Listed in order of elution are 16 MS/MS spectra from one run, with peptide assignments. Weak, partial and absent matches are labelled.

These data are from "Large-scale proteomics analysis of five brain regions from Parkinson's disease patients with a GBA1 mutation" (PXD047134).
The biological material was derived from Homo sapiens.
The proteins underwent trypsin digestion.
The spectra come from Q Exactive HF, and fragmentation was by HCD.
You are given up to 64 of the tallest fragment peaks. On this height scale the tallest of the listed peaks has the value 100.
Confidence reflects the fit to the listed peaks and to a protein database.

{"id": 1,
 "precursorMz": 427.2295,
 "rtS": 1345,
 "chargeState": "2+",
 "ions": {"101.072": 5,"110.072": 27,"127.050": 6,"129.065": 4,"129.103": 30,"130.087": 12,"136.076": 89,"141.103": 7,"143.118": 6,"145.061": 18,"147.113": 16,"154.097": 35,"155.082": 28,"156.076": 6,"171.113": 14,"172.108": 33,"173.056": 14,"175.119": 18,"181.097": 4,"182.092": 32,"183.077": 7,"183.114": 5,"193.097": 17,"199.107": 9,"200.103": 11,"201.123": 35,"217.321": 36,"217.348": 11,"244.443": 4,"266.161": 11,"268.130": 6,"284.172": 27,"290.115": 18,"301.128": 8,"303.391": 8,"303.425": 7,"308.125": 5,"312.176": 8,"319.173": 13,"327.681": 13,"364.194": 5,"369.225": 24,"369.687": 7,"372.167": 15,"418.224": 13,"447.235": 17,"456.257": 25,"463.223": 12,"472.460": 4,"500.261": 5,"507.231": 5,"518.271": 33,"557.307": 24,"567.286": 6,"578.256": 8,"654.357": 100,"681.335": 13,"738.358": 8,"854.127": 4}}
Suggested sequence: QAPTSPPR
Confidence: secure, 99%
Formula: C36H60N12O12
Theoretical neutral mass: 852.4454 Da
Backbone bonds with an ion: 5 of 7
Residues the ladder does not order: Q1-A2
Peak annotations:
m/z 654.357: y6
m/z 172.108: a2
m/z 182.092: b2-H2O
m/z 456.257: y4
m/z 557.307: y5
m/z 369.225: y3
m/z 175.119: y1
m/z 327.681: y6++
m/z 319.173: y6-NH3++
m/z 418.224: p-H2O++
m/z 200.103: b2
m/z 183.077: b2-NH3
m/z 101.072: a1

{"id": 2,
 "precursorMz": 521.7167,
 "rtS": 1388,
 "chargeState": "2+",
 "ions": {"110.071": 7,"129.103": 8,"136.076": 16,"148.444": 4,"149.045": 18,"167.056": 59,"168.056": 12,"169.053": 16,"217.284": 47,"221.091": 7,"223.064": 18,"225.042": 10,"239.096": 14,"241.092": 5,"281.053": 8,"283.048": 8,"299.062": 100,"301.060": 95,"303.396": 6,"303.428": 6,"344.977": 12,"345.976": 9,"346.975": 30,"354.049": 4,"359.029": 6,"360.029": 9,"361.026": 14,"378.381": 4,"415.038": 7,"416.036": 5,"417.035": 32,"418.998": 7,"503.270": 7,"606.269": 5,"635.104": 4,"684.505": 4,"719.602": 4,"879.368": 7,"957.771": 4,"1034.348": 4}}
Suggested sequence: YGESC(cam)AEAR
Confidence: probable, 90%
Formula: C41H63N13O17S
Theoretical neutral mass: 1041.4186 Da
Backbone bonds with an ion: 3 of 8
Residues the ladder does not order: E3-S4, C5-R9
Peak annotations:
m/z 136.076: immonium Y
m/z 221.091: b2
m/z 879.368: y8
m/z 606.269: y5

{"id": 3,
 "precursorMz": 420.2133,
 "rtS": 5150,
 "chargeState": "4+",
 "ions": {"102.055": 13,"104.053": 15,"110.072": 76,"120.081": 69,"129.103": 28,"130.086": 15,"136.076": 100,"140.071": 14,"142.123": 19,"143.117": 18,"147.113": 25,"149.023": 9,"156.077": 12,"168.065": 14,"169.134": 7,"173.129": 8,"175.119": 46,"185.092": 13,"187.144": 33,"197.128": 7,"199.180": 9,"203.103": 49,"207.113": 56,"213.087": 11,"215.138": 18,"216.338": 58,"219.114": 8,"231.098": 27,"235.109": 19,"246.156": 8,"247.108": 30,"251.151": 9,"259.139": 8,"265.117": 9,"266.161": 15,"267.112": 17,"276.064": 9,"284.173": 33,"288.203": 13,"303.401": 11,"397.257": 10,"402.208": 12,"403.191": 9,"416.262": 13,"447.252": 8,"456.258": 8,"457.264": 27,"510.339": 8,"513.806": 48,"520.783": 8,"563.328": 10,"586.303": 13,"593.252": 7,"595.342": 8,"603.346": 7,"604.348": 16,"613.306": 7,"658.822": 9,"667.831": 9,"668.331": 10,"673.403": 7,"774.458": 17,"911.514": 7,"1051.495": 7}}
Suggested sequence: LTEYMEHTYLIHK
Confidence: secure, 99%
Formula: C77H116N18O22S
Theoretical neutral mass: 1676.8232 Da
Backbone bonds with an ion: 11 of 12
Residues the ladder does not order: L1-T2
Peak annotations:
m/z 136.076: immonium Y
m/z 110.072: immonium H
m/z 187.144: a2
m/z 284.173: y2
m/z 129.103: y1-H2O
m/z 147.113: y1
m/z 215.138: b2
m/z 774.458: y6
m/z 104.053: immonium M
m/z 266.161: y2-H2O
m/z 130.086: y1-NH3
m/z 586.303: y9++
m/z 102.055: immonium E
m/z 668.331: y10++ M+1
m/z 397.257: y3
m/z 658.822: y10-H2O++
m/z 667.831: y10++
m/z 447.252: y7-H2O++
m/z 520.783: y8++
m/z 456.258: y7++
m/z 510.339: y4
m/z 911.514: y7
m/z 673.403: y5
m/z 197.128: b2-H2O

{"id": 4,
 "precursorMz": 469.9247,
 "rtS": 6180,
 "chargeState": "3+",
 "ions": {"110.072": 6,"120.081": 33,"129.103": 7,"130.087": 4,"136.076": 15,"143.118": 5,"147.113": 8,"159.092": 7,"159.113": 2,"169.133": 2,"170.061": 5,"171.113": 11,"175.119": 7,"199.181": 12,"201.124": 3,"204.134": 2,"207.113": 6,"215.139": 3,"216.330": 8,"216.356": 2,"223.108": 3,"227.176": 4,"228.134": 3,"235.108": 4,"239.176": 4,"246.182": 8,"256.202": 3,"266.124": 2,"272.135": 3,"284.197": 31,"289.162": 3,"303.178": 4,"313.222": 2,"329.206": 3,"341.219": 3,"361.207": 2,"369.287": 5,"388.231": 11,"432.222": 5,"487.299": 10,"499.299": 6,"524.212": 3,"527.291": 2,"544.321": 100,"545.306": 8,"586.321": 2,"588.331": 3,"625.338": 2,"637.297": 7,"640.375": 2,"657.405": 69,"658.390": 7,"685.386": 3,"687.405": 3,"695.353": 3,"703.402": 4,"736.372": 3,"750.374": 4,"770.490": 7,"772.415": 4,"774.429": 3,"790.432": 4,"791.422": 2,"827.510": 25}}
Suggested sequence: HQEELLLLEQR
Confidence: probable, 90%
Formula: C61H102N18O20
Theoretical neutral mass: 1406.7518 Da
Backbone bonds with an ion: 8 of 10
Residues the ladder does not order: H1-Q2
Peak annotations:
m/z 545.306: y4
m/z 175.119: y1
m/z 658.390: y5
m/z 637.297: b5
m/z 110.072: immonium H
m/z 432.222: y3
m/z 303.178: y2
m/z 750.374: b6
m/z 524.212: b4
m/z 266.124: b2
m/z 527.291: y4-H2O
m/z 640.375: y5-H2O
Probably mixed in: LGIIGVVNR, 2+, precursor 470.80. Ions: b2 171.113, b3 284.197, y2 289.162, y3 388.231, y4 487.299, y5 544.321, y6 657.405, y7 770.490, y8 827.510

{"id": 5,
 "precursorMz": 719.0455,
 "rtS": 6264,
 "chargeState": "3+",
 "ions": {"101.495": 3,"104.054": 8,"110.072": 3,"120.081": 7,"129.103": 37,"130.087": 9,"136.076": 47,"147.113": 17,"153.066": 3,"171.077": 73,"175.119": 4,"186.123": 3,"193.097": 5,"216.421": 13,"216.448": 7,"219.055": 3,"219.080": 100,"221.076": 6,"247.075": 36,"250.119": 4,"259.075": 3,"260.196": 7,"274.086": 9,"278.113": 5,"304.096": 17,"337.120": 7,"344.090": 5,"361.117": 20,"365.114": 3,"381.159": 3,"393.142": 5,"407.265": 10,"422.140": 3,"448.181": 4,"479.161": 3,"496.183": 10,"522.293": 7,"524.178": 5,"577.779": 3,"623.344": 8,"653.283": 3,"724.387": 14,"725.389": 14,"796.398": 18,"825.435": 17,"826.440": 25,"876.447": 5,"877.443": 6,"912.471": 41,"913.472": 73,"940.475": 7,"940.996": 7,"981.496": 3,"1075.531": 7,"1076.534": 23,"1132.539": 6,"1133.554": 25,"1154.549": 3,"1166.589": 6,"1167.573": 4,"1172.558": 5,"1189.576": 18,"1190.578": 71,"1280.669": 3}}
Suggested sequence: FKGDETVVIGQGKPYVFDR
Confidence: probable, 90%
Formula: C99H151N25O29
Theoretical neutral mass: 2154.1110 Da
Backbone bonds with an ion: 6 of 18
Residues the ladder does not order: F1-K2, G3-V8, G10-Q11, G12-K13, P14-D18
Peak annotations:
m/z 136.076: immonium Y
m/z 796.398: y6
m/z 940.475: y17++
m/z 120.081: immonium F
m/z 1166.589: y10
m/z 876.447: b8
m/z 175.119: y1
m/z 981.496: y8
Probably mixed in: DMGGYSTTTDFIK, 2+, precursor 718.33. Ions: y1 147.113, b2 247.075, y2 260.196, b3 304.096, b4 361.117, y3 407.265, y4 522.293, b5 524.178, y6 724.387, y7 825.435, y9 1075.531, y11 1189.576

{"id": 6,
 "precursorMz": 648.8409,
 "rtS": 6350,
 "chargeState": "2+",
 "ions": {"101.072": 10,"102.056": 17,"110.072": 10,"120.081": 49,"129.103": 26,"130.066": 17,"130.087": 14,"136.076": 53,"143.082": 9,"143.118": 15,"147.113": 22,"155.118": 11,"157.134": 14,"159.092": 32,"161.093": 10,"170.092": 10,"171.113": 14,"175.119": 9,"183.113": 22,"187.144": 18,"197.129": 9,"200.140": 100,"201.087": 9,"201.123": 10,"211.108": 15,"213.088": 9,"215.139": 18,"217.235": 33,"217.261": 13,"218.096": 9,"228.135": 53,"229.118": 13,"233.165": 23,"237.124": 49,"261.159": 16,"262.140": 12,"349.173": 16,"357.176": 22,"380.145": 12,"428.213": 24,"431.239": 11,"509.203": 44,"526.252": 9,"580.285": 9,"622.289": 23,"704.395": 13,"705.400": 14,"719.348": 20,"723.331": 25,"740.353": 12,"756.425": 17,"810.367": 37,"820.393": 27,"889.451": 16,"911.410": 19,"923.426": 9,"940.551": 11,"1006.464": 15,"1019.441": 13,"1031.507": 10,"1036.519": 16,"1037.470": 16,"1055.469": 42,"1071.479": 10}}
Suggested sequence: LFFTTANAHFK
Confidence: probable, 90%
Formula: C63H89N15O15
Theoretical neutral mass: 1295.6663 Da
Backbone bonds with an ion: 4 of 10
Residues the ladder does not order: L1-F2, T4-A8, H9-F10
Peak annotations:
m/z 120.081: immonium F
m/z 129.103: y1-H2O
m/z 233.165: a2
m/z 147.113: y1
m/z 261.159: b2
m/z 1036.519: y9
m/z 889.451: y8
m/z 130.087: y1-NH3
m/z 431.239: y3
m/z 110.072: immonium H

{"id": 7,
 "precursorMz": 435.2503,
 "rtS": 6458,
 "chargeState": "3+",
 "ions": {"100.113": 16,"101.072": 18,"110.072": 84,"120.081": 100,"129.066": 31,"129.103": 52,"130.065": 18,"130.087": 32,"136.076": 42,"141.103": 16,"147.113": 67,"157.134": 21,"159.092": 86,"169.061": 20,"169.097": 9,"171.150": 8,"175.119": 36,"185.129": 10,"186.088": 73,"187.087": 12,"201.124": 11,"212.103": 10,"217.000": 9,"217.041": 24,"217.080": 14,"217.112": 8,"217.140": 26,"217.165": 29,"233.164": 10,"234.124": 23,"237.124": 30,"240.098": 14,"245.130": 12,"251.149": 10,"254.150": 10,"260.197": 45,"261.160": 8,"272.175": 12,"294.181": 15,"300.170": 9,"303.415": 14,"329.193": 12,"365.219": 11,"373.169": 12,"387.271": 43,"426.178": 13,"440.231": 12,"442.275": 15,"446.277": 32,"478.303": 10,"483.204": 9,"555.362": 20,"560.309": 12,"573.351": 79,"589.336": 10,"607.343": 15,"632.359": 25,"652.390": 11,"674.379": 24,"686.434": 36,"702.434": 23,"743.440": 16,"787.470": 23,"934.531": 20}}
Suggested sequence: LAGQFLEELRK
Confidence: secure, 98%
Formula: C59H98N16O17
Theoretical neutral mass: 1302.7296 Da
Backbone bonds with an ion: 5 of 10
Residues the ladder does not order: L1-A2, G3-Q4, E7-R10
Peak annotations:
m/z 120.081: immonium F
m/z 147.113: y1
m/z 129.103: y1-H2O
m/z 130.087: y1-NH3
m/z 674.379: y5
m/z 787.470: y6
m/z 157.134: a2
m/z 934.531: y7
m/z 101.072: immonium Q
m/z 560.309: y9++
m/z 185.129: b2

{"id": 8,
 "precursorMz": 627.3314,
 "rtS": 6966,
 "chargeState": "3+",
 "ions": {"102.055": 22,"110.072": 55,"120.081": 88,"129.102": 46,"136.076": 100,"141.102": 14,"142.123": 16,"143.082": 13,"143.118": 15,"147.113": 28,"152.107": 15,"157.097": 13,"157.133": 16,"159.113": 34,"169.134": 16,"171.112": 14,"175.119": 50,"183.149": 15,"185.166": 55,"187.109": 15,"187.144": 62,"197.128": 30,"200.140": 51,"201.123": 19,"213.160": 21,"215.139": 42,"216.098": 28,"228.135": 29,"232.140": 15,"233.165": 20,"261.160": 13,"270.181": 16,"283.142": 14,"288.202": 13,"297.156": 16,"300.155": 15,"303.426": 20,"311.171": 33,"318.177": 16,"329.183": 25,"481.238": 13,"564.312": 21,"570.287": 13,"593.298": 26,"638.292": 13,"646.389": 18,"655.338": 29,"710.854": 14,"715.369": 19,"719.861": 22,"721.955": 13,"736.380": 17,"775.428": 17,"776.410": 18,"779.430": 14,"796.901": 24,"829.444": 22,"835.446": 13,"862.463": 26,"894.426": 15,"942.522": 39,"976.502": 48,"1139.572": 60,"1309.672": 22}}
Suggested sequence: LTNLEGIYNSETEKLR
Confidence: secure, 99%
Formula: C81H134N22O29
Theoretical neutral mass: 1878.9687 Da
Backbone bonds with an ion: 11 of 15
Residues the ladder does not order: L1-T2, G6-I7, T12-K14
Peak annotations:
m/z 136.076: immonium Y
m/z 187.144: a2
m/z 1139.572: y9
m/z 200.140: y3-NH3++
m/z 175.119: y1
m/z 976.502: y8
m/z 215.139: b2
m/z 311.171: b3-H2O
m/z 197.128: b2-H2O
m/z 655.338: y11++
m/z 228.135: internal-NL
m/z 216.098: internal-TN
m/z 862.463: y7
m/z 329.183: b3
m/z 796.901: b14++
m/z 719.861: y12++
m/z 1309.672: y11
m/z 102.055: immonium E
m/z 646.389: y5
m/z 776.410: y13++
m/z 775.428: y6
m/z 143.118: internal-GI-CO
m/z 300.155: internal-LEG
m/z 710.854: y12-H2O++
m/z 171.112: internal-GI
m/z 570.287: y9++
m/z 288.202: y2

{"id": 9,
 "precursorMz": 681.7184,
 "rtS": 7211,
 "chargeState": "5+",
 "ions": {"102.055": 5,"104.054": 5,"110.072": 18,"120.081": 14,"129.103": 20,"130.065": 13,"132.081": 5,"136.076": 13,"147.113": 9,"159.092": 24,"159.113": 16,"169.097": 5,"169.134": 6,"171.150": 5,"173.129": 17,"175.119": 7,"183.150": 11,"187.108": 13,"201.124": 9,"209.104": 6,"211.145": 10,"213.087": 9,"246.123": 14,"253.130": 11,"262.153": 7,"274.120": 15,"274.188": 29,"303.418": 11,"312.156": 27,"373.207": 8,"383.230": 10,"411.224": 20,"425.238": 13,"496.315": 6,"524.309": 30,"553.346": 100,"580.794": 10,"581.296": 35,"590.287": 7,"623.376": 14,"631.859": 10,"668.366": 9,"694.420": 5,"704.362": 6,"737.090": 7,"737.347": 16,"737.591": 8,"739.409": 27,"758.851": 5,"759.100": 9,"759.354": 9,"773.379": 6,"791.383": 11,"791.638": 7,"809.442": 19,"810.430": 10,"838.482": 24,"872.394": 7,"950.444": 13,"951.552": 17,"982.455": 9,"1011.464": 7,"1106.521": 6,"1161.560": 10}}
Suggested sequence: VSWSPAEDHNAPIEKYDIEFEDKEMAPEK
Confidence: uncertain, 60%
Also possible: anything else - uncertain, 40%
Peak annotations:
m/z 159.092: immonium W
m/z 129.103: y1-H2O
m/z 110.072: immonium H
m/z 159.113: a2
m/z 120.081: immonium F
m/z 136.076: immonium Y
m/z 187.108: b2
m/z 147.113: y1
m/z 982.455: y25+++
m/z 373.207: y3
m/z 1011.464: b26+++
m/z 104.054: immonium M
m/z 169.097: b2-H2O
m/z 102.055: immonium E

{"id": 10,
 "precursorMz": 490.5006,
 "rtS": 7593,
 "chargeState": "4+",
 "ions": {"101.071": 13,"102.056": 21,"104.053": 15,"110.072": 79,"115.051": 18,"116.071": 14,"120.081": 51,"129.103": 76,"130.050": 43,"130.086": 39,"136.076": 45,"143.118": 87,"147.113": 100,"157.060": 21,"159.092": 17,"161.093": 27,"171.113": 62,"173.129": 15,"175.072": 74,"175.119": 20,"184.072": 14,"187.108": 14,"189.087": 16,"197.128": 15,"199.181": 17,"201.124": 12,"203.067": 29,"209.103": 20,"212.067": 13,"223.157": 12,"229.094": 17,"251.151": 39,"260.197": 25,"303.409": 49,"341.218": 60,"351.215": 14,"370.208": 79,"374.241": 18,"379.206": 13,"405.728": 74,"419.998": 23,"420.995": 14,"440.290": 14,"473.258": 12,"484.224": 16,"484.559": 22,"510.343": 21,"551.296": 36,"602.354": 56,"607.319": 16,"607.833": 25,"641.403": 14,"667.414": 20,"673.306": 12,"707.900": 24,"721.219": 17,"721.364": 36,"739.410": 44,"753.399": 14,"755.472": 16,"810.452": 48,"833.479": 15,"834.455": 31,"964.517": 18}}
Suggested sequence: DSNNNSILHMWHLHLK
Confidence: probable, 90%
Formula: C86H131N27O24S
Theoretical neutral mass: 1957.9581 Da
Backbone bonds with an ion: 9 of 15
Residues the ladder does not order: D1-S2, S6-I7, W11-H12, L13-H14
Peak annotations:
m/z 147.113: y1
m/z 110.072: immonium H
m/z 129.103: y1-H2O
m/z 175.072: a2
m/z 130.086: y1-NH3
m/z 551.296: y8++
m/z 203.067: b2
m/z 607.833: y9++
m/z 260.197: y2
m/z 707.900: y11++
m/z 510.343: y4
m/z 964.517: y7
m/z 159.092: immonium W
m/z 833.479: y6
m/z 104.053: immonium M

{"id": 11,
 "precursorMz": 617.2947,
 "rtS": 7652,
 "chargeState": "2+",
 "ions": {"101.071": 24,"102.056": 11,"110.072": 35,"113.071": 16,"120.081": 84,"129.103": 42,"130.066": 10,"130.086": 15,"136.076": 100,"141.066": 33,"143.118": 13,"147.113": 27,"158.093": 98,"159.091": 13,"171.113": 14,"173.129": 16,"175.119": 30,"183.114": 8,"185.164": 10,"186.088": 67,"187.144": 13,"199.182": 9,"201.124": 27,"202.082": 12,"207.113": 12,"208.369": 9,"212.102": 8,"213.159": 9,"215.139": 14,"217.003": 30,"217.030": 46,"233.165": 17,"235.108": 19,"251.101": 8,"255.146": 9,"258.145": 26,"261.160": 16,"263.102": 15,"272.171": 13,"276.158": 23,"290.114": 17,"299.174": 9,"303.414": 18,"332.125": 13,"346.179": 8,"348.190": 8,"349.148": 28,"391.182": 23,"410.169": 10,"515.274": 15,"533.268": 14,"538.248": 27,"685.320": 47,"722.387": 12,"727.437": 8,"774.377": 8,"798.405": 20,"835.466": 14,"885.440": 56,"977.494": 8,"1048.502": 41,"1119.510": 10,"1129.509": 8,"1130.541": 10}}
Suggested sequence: NAYSIFFDEK
Confidence: secure, 99%
Formula: C58H80N12O18
Theoretical neutral mass: 1232.5714 Da
Backbone bonds with an ion: 8 of 9
Residues the ladder does not order: N1-A2
Peak annotations:
m/z 136.076: immonium Y
m/z 158.093: a2
m/z 120.081: immonium F
m/z 186.088: b2
m/z 885.440: y7
m/z 685.320: y5
m/z 129.103: y1-H2O
m/z 1048.502: y8
m/z 349.148: b3
m/z 147.113: y1
m/z 201.124: internal-SI
m/z 538.248: y4
m/z 258.145: y2-H2O
m/z 276.158: y2
m/z 391.182: y3
m/z 798.405: y6
m/z 235.108: internal-AY
m/z 233.165: internal-IF-CO
m/z 173.129: internal-SI-CO
m/z 261.160: internal-IF
m/z 130.086: y1-NH3
m/z 263.102: internal-FD
m/z 332.125: b3-NH3
m/z 207.113: internal-AY-CO
m/z 102.056: immonium E
m/z 410.169: internal-FFD
m/z 348.190: internal-SIF
m/z 251.101: internal-YS
m/z 183.114: internal-SI-H2O

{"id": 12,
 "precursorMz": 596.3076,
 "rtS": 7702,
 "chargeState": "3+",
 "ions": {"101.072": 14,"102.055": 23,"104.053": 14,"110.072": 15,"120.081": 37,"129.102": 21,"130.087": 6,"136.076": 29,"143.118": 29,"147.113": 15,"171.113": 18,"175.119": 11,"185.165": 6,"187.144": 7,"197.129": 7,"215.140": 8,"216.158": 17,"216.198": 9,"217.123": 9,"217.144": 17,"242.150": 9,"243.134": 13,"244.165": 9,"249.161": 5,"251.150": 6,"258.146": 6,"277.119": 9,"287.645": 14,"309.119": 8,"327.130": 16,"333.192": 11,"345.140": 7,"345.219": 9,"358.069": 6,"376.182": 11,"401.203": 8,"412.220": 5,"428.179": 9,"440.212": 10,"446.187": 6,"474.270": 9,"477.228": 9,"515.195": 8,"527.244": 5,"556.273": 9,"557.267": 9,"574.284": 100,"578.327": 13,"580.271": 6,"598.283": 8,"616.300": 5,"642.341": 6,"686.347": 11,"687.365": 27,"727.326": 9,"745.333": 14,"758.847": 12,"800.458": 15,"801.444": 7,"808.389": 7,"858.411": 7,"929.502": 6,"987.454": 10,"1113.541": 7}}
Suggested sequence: ESQISAEIELLPTNDK
Confidence: secure, 99%
Formula: C76H127N19O30
Theoretical neutral mass: 1785.8996 Da
Backbone bonds with an ion: 10 of 15
Residues the ladder does not order: E1-Q3, I4-A6, N14-D15
Peak annotations:
m/z 574.284: y5
m/z 687.365: y6
m/z 102.055: a1
m/z 129.102: y1-H2O
m/z 327.130: b3-H2O
m/z 147.113: y1
m/z 800.458: y7
m/z 101.072: immonium Q
m/z 287.645: y5++
m/z 745.333: b7
m/z 243.134: internal-EI
m/z 376.182: y3
m/z 440.212: b4-H2O
m/z 987.454: b9
m/z 556.273: y5-H2O
m/z 242.150: internal-QI
m/z 727.326: b7-H2O
m/z 557.267: y5-NH3
m/z 428.179: internal-PTND
m/z 477.228: y4
m/z 215.140: internal-EI-CO
m/z 401.203: internal-ISAE
m/z 598.283: b6-H2O
m/z 858.411: b8
m/z 345.140: b3
m/z 929.502: y8
m/z 130.087: y1-NH3
m/z 527.244: b5-H2O
m/z 616.300: b6

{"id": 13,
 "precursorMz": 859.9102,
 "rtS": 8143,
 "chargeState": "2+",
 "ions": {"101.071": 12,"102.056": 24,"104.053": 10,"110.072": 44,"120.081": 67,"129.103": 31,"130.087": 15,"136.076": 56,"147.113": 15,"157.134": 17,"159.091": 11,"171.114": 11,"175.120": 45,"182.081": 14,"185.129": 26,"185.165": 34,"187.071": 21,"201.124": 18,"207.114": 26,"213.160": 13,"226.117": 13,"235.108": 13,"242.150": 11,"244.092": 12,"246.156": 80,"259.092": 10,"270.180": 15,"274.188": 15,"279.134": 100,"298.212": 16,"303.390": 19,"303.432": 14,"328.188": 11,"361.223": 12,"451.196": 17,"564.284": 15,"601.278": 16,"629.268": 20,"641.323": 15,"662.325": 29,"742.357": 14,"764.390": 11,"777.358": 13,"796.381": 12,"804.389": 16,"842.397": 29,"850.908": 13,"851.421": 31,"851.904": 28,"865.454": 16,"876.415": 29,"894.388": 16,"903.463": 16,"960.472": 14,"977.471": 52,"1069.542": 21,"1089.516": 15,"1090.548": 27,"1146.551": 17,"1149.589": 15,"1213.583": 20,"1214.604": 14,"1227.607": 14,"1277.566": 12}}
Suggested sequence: ETFNHLTSWLEDAR
Confidence: probable, 90%
Formula: C76H111N21O25
Theoretical neutral mass: 1717.8060 Da
Backbone bonds with an ion: 6 of 13
Residues the ladder does not order: E1-N4, S8-D12
Peak annotations:
m/z 246.156: y2
m/z 120.081: immonium F
m/z 977.471: y8
m/z 175.120: y1
m/z 110.072: immonium H
m/z 662.325: y11-H2O++
m/z 876.415: y7
m/z 1090.548: y9
m/z 102.056: a1
m/z 629.268: b5
m/z 1227.607: y10
m/z 742.357: b6
m/z 850.908: p-H2O++
m/z 159.091: immonium W

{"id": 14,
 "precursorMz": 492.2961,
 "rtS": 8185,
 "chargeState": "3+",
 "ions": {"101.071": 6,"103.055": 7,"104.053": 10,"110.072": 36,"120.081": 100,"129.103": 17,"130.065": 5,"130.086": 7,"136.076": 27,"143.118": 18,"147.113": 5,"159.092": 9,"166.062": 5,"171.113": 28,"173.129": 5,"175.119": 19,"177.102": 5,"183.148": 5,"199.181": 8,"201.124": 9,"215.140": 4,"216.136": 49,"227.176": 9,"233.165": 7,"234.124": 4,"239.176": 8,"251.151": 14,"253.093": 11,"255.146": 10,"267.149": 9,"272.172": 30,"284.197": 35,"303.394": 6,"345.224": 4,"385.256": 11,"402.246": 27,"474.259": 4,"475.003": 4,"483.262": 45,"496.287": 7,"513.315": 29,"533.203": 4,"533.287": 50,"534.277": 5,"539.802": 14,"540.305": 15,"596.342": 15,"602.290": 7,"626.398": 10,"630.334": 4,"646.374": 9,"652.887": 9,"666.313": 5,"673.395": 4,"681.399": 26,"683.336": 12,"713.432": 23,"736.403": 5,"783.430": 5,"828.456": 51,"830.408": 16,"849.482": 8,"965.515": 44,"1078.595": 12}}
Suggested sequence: LGLLLHDSIQIPR
Confidence: secure, 99%
Formula: C67H115N19O18
Theoretical neutral mass: 1473.8667 Da
Backbone bonds with an ion: 12 of 12
Residues the ladder does not order: none
Peak annotations:
m/z 828.456: y7
m/z 483.262: y8++
m/z 965.515: y8
m/z 110.072: immonium H
m/z 284.197: b3
m/z 272.172: y2
m/z 513.315: y4
m/z 171.113: b2
m/z 681.399: y12++
m/z 713.432: y6
m/z 175.119: y1
m/z 143.118: a2
m/z 596.342: y10++
m/z 540.305: y9++ M+1
m/z 539.802: y9++
m/z 251.151: internal-LH
m/z 1078.595: y9
m/z 385.256: y3
m/z 253.093: internal-HD
m/z 626.398: y5
m/z 255.146: y2-NH3
m/z 227.176: internal-LL
m/z 652.887: y11++
m/z 201.124: internal-SI
m/z 849.482: b8
m/z 199.181: internal-LL-CO
m/z 496.287: y4-NH3
m/z 101.071: immonium Q
m/z 173.129: internal-SI-CO
m/z 474.259: y8-H2O++

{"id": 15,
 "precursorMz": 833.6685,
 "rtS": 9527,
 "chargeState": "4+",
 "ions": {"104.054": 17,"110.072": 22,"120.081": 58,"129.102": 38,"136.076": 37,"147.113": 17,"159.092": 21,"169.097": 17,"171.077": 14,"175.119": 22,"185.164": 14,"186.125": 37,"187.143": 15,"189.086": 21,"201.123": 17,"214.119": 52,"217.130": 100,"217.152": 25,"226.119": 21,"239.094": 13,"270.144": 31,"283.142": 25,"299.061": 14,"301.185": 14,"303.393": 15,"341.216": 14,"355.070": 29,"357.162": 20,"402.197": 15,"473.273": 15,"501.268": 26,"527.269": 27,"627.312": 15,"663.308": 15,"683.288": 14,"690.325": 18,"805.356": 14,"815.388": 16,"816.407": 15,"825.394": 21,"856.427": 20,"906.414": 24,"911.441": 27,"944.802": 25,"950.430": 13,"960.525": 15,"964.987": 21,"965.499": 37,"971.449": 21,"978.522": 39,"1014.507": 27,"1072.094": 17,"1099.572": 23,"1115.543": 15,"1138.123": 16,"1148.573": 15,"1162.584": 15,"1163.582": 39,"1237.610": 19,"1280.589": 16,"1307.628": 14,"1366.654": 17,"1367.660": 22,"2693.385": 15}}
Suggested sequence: TSVNVVGDSFGAGIVYHLSKSELDTIDSQHR
Confidence: probable, 90%
Formula: C144H227N41O50
Theoretical neutral mass: 3330.6480 Da
Backbone bonds with an ion: 12 of 30
Residues the ladder does not order: T1-S2, V3-N4, G7-F10, G11-A12, G13-I14, Y16-L23, T25-D27, S28-H30
Peak annotations:
m/z 120.081: immonium F
m/z 1163.582: y21++
m/z 136.076: immonium Y
m/z 270.144: b3-H2O
m/z 1014.507: y17++
m/z 911.441: y25+++
m/z 527.269: y4
m/z 501.268: b5
m/z 1099.572: y19++
m/z 175.119: y1
m/z 110.072: immonium H
m/z 189.086: b2
m/z 971.449: y8
m/z 964.987: y16++
m/z 856.427: y7
m/z 1366.654: y25++
m/z 402.197: b4
m/z 473.273: a5
m/z 1115.543: b22-H2O++
m/z 341.216: internal-AGIV
m/z 171.077: b2-H2O

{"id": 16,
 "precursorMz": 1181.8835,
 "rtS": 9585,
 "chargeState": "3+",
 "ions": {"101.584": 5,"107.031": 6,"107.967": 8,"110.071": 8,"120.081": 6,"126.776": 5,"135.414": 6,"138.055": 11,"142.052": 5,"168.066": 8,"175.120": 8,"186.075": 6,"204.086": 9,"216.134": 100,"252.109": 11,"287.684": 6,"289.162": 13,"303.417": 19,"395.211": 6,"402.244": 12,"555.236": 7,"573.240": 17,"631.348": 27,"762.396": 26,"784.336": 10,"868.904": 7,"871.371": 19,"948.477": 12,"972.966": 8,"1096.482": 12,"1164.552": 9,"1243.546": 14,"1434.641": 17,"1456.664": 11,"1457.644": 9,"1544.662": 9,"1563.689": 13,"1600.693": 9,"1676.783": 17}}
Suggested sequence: HNSFSPNSPQFNVSGPGLLEEDNQWMTQINR
Confidence: secure, 99%
Formula: C153H227N45O51S
Theoretical neutral mass: 3542.6273 Da
Backbone bonds with an ion: 17 of 30
Residues the ladder does not order: H1-N2, S3-S5, P6-N7, P9-Q10, N12-V13, S14-G15, P16-L18, E21-Q24, T27-Q28
Peak annotations:
m/z 631.348: y5
m/z 762.396: y6
m/z 871.371: b8
m/z 573.240: b5
m/z 1676.783: y13
m/z 1434.641: y11
m/z 1243.546: b11
m/z 289.162: y2
m/z 1563.689: y12
m/z 1096.482: b10
m/z 402.244: y3
m/z 948.477: y7
m/z 1456.664: b13
m/z 252.109: b2
m/z 784.336: b7
m/z 1600.693: b15
m/z 110.071: immonium H
m/z 175.120: y1
m/z 555.236: b5-H2O
m/z 868.904: b17-H2O++
m/z 120.081: immonium F